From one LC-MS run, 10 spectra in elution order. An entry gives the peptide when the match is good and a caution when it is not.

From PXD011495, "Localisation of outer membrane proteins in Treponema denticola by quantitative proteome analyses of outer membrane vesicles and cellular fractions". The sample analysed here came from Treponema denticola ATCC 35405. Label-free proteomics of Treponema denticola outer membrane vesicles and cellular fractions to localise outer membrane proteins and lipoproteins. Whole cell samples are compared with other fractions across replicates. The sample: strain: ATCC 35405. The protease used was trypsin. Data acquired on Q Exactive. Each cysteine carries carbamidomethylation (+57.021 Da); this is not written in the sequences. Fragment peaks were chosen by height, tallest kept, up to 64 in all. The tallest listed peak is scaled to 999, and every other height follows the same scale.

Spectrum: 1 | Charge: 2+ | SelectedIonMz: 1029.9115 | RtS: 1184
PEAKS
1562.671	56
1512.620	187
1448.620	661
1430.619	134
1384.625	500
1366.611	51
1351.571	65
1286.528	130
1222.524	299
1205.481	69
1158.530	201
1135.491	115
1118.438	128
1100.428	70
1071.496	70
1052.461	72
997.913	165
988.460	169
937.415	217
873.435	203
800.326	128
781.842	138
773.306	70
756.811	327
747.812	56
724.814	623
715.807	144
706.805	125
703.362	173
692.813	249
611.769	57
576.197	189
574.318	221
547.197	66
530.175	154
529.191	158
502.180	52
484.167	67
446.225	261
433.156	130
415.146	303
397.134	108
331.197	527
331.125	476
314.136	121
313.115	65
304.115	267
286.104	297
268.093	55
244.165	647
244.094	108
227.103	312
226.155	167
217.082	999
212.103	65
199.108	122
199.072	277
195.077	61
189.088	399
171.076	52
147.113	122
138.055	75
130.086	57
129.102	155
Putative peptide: SESENPESM[+15.9949]DSM[+15.9949]EKDSPK, probability 99%
Mods: oxidation on M9 and oxidation on M12 | Elemental formula: C79H127N21O39S2 | Mass error: +2.1 ppm
Interpreted peaks: 129.10: y1-H2O, 130.09: y1-NH3, 147.11: y1, 189.09: a2, 199.07: b2-H2O, 199.11: PE-CO internal, 212.10: NP internal, 217.08: b2, 226.16: y2-H2O, 227.10: PE internal, 244.09: EN internal, 244.17: y2, 286.10: b3-H2O, 304.12: b3, 313.12: SEN-H2O internal, 314.14: PES internal, 331.13: SEN internal, 331.20: y3, 415.15: b4-H2O, 433.16: b4, 446.23: y4, 529.19: b5-H2O, 530.18: b5-NH3, 547.20: b5, 574.32: y5, 576.20: PESM[+15.9949]D internal, 703.36: y6, 724.81: y13-CH4SO^2, 747.81: y13-H2O^2, 756.81: y13^2, 773.31: b7, 873.44: y8-CH4SO, 988.46: y9-CH4SO, 997.91: precursor-CH4SO^2, 1052.46: y9, 1135.49: y10-CH4SO, 1222.52: y11-CH4SO, 1286.53: y11, 1351.57: y12-CH4SO, 1448.62: y13-CH4SO, 1512.62: y13, 1562.67: y14-CH4SO

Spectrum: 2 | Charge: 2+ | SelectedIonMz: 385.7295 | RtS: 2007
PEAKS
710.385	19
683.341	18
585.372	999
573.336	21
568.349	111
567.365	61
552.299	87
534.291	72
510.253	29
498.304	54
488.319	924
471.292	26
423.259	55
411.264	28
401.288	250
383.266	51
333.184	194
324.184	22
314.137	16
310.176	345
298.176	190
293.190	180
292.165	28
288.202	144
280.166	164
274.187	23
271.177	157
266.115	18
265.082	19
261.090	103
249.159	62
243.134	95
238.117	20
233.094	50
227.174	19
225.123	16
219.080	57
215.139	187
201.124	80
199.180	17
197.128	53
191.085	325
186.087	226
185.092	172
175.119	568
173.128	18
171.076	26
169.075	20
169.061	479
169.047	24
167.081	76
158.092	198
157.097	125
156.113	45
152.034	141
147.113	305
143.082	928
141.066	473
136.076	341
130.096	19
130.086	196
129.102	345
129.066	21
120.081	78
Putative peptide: ANPSLLR, probability 85%
Mods: none | Elemental formula: C33H59N11O10 | Mass error: -0.2 ppm
Interpreted peaks: 157.10: PS-CO internal, 158.09: a2, 167.08: PS-H2O internal, 169.06: b2-NH3, 173.13: SL-CO internal, 175.12: y1, 185.09: PS internal, 186.09: b2, 199.18: LL-CO internal, 201.12: SL internal, 227.17: LL internal, 266.12: b3-NH3, 271.18: y2-NH3, 280.17: PSL-H2O internal, 288.20: y2, 293.19: y5^2, 298.18: PSL internal, 401.29: y3, 471.29: y4-NH3, 488.32: y4, 567.37: y5-H2O, 568.35: y5-NH3, 585.37: y5

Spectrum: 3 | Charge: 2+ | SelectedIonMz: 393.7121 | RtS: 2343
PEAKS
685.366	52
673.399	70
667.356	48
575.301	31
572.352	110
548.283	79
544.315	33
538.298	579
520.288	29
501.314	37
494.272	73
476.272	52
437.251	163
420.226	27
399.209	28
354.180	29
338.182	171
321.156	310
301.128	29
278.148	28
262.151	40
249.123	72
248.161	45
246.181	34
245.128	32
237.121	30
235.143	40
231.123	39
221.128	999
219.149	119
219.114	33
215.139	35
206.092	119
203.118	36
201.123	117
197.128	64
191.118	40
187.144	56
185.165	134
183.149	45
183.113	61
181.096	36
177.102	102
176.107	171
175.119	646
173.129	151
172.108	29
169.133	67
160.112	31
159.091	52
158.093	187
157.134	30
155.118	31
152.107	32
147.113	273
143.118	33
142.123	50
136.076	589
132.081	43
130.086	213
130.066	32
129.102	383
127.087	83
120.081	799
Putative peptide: no peptide assigned

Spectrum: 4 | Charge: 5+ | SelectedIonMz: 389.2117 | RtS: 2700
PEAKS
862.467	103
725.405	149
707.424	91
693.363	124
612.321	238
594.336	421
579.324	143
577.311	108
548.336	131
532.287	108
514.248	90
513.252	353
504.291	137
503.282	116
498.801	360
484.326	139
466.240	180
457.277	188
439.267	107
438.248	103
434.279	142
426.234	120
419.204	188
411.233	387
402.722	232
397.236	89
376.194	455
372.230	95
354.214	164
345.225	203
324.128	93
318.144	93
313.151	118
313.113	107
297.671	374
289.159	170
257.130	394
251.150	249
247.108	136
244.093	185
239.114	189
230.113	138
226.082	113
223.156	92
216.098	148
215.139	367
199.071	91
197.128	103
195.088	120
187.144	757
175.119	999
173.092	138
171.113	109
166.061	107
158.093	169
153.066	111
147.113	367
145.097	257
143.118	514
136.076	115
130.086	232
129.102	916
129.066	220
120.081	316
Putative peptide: TITAGLVDAHTHLVHGGSR, probability 90%
Mods: none | Elemental formula: C83H136N28O26 | Mass error: +2.1 ppm
Interpreted peaks: 158.09: y1-NH3, 175.12: y1, 187.14: a2, 197.13: b2-H2O, 215.14: b2, 230.11: TAG internal, 257.13: y5^2, 324.13: DAH internal, 376.19: y4, 426.23: b5-H2O, 513.25: y5, 612.32: y6, 725.41: y7, 862.47: y8

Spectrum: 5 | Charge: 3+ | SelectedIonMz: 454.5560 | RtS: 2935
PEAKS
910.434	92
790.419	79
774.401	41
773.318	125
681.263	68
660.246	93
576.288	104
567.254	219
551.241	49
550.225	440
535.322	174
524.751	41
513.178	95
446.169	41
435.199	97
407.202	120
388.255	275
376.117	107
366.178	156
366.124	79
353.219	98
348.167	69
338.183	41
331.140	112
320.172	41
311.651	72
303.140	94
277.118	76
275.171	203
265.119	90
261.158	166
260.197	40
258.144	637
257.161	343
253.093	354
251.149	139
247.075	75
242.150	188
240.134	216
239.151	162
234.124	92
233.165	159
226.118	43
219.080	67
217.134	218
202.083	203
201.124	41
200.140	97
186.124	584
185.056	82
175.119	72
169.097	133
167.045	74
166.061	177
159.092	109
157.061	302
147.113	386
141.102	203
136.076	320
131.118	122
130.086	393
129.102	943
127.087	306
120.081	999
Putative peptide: SNIHDMEFLQK, probability 99%
Mods: none | Elemental formula: C59H92N16O19S | Mass error: +1.2 ppm
Interpreted peaks: 120.08: imm F, 129.10: y1-H2O, 130.09: y1-NH3, 147.11: y1, 185.06: b2-NH3, 202.08: b2, 257.16: y2-H2O, 258.14: y2-NH3, 275.17: y2, 366.18: IHD internal, 376.12: DME internal, 388.26: y3, 435.20: b4-NH3, 513.18: HDME internal, 535.32: y4, 550.23: b5-NH3, 567.25: b5, 681.26: b6-NH3, 910.43: y7

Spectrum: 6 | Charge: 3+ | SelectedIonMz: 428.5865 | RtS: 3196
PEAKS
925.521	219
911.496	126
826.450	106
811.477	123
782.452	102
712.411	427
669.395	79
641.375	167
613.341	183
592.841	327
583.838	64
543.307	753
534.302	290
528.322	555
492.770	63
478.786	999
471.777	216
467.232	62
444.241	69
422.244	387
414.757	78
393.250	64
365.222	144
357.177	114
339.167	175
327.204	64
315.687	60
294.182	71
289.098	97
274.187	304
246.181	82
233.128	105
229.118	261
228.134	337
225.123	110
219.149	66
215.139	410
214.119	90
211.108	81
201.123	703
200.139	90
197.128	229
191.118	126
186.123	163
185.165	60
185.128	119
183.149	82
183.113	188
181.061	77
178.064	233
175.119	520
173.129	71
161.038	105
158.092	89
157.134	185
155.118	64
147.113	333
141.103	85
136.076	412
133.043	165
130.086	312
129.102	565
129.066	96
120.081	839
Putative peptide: VEINVAIRDRV, probability 99%
Mods: none | Elemental formula: C55H98N18O17 | Mass error: +1.5 ppm
Interpreted peaks: 201.12: a2, 211.11: b2-H2O, 229.12: b2, 274.19: y2, 327.20: INV internal, 339.17: EIN-H2O internal, 357.18: EIN internal, 365.22: y6^2, 414.76: y7^2, 471.78: y8^2, 528.32: y9^2, 583.84: b10^2, 592.84: y10^2, 641.38: y5-NH3, 712.41: y6-NH3, 811.48: y7-NH3, 925.52: y8-NH3

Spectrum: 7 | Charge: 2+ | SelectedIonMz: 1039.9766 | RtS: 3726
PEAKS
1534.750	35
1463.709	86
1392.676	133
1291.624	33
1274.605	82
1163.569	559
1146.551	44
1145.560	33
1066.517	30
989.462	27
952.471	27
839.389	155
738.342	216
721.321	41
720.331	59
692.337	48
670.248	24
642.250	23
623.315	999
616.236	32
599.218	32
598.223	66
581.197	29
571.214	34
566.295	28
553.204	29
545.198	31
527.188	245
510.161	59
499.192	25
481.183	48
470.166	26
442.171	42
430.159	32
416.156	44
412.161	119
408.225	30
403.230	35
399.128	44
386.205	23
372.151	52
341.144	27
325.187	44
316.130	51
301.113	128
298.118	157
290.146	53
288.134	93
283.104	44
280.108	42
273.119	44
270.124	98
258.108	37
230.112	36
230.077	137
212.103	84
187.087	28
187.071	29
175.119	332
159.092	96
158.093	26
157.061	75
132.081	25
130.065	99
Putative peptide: none found

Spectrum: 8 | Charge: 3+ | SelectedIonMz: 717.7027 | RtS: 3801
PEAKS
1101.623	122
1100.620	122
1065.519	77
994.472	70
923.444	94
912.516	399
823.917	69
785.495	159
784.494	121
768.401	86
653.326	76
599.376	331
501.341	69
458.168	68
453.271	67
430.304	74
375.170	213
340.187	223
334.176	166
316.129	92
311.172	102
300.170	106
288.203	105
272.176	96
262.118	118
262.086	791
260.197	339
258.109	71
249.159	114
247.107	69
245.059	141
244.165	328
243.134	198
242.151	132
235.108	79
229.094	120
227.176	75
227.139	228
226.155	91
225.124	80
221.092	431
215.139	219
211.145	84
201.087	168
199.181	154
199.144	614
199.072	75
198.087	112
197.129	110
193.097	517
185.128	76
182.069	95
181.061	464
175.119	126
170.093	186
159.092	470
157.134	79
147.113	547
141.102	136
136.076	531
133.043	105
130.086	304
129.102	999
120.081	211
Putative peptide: NM[+15.9949]IIQYGGSMKPENAAGLLK, probability 90%
Mods: oxidation on M2 | Elemental formula: C93H155N25O29S2 | Mass error: -0.1 ppm
Interpreted peaks: 129.10: y1-H2O, 130.09: y1-NH3, 136.08: imm Y, 147.11: y1, 198.09: b2-CH4SO, 242.15: AGL internal, 245.06: b2-NH3, 260.20: y2, 262.09: b2, 311.17: b3-CH4SO, 375.17: b3, 430.30: y4, 501.34: y5, 768.40: y15^2, 823.92: y16-NH3^2, 912.52: y9

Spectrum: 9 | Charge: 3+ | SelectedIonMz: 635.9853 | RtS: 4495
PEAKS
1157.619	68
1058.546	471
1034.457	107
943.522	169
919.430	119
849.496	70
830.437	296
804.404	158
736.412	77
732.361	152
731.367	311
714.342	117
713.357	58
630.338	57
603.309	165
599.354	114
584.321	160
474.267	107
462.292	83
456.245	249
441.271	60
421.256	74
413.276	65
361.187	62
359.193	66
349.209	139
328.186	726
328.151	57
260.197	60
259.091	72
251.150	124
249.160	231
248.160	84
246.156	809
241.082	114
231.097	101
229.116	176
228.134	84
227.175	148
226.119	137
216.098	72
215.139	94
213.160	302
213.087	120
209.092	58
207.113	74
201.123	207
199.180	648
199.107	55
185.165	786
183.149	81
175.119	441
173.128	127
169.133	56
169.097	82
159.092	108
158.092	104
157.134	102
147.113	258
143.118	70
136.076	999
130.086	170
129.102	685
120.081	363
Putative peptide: LKDMIASIDDGYYFVR, probability 90%
Mods: none | Elemental formula: C87H132N20O26S | Mass error: -0.1 ppm
Interpreted peaks: 120.08: imm F, 136.08: imm Y, 158.09: y1-NH3, 175.12: y1, 421.26: y3, 584.32: y4, 804.40: y6, 919.43: y7, 1034.46: y8

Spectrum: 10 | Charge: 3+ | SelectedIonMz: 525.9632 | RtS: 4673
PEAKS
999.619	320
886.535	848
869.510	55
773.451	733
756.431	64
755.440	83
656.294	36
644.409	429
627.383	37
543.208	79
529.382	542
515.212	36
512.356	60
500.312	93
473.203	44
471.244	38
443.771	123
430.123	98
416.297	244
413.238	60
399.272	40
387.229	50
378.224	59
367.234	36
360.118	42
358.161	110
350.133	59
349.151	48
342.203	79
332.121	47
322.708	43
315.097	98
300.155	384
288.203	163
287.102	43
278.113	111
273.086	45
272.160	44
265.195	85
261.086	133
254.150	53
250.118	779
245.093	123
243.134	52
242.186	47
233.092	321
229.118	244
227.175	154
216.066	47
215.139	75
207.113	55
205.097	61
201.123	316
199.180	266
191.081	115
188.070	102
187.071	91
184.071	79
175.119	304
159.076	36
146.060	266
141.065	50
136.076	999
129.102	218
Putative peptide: NYADLLLEDLKIR, probability 99%
Mods: none | Elemental formula: C71H118N18O22 | Mass error: +0.6 ppm
Interpreted peaks: 136.08: imm Y, 159.08: AD-CO internal, 175.12: y1, 187.07: AD internal, 199.18: LL-CO internal, 201.12: DL-CO internal, 215.14: LE-CO internal, 227.18: LL internal, 229.12: DL internal, 242.19: LK internal, 243.13: LE internal, 250.12: a2, 261.09: b2-NH3, 265.20: y4^2, 278.11: b2, 288.20: y2, 300.16: ADL internal, 322.71: y5^2, 332.12: b3-NH3, 342.20: DLL internal, 349.15: b3, 350.13: YAD internal, 358.16: LED internal, 378.22: y6-H2O^2, 387.23: y6^2, 399.27: y3-NH3, 413.24: ADLL internal, 416.30: y3, 443.77: y7^2, 471.24: LLED internal, 500.31: y8^2, 512.36: y4-NH3, 529.38: y4, 627.38: y5-NH3, 644.41: y5, 755.44: y6-H2O, 756.43: y6-NH3, 773.45: y6, 869.51: y7-NH3, 886.54: y7, 999.62: y8